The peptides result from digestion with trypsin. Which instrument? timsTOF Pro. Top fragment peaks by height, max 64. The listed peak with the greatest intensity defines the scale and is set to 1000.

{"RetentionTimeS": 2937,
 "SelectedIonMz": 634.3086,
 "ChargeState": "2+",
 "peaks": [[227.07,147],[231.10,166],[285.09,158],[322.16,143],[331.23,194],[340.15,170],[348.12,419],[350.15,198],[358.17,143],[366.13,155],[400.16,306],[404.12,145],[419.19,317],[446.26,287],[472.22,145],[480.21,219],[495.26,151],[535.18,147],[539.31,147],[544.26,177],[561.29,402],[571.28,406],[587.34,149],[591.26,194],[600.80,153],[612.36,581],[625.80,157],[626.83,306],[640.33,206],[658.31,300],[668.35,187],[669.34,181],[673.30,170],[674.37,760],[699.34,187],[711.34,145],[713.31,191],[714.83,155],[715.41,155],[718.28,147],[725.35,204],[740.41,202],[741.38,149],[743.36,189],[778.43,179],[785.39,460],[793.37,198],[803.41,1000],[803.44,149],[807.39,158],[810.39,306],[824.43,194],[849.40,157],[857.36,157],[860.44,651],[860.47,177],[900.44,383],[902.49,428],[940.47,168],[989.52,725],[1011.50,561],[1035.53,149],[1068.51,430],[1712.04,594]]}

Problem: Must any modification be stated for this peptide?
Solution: No, none.

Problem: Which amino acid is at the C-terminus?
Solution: That is lysine (K).

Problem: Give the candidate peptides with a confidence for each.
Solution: {"YDSVEIDELGK": "99%"}

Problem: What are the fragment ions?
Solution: {"446.26": "y4", "561.29": "y5 +D", "674.37": "y6 +I", "803.41": "y7 +E", "902.49": "y8 +V", "989.52": "y9 +S", "495.26": "y9 2+", "366.13": "b3 +YDS", "544.26": "y5-NH3", "785.39": "y7-H2O", "348.12": "b3-H2O", "625.80": "p-NH3 2+"}